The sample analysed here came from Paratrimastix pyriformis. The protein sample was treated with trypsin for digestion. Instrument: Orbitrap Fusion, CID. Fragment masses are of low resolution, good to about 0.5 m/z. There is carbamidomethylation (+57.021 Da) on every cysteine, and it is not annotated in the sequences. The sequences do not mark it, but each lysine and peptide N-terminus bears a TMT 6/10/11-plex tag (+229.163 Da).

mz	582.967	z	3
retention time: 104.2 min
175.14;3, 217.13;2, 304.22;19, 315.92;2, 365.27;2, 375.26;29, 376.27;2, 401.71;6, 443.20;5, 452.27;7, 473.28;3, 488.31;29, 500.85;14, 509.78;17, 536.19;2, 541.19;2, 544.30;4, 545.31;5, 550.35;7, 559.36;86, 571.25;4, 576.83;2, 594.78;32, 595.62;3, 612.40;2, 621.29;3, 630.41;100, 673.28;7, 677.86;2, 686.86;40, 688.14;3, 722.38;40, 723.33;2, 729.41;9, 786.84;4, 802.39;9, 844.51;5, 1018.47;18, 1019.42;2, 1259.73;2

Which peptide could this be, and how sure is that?
AGWEETDVAAIAER
Estimated probability: 0.99

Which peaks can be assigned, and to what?
175.14 y1 | 304.22 y2 | 315.92 y6++ | 365.27 y7++ | 375.26 y3 | 376.27 y3 13C | 401.71 b5++ | 452.27 b6++ | 473.28 y9++ | 488.31 y4 | 500.85 b7-H2O++ | 509.78 b7++ | 544.30 b3 | 550.35 b8-H2O++ | 559.36 y5 | 594.78 b9++ | 612.40 y6-H2O | 621.29 b10-H2O++ | 630.41 y6 | 673.28 b4 | 677.86 b11-H2O++ | 686.86 b11++ | 722.38 b12++ | 729.41 y7 | 786.84 b13++ | 802.39 b5 | 844.51 y8 | 1018.47 b7 | 1019.42 b7 13C | 1259.73 b10

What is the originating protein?
Adenosine kinase (PAPYR_5694, A0ABQ8UGW6), residues 238 to 251.

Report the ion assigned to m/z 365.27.
The peak at m/z 365.27 is the ion y7++, which here means the last 7 residues (VAAIAER), charge 2+.

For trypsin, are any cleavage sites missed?
Count: 0.

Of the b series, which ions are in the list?
b3, b4, b5, b6, b7, b9, b10, b11, b12 and b13.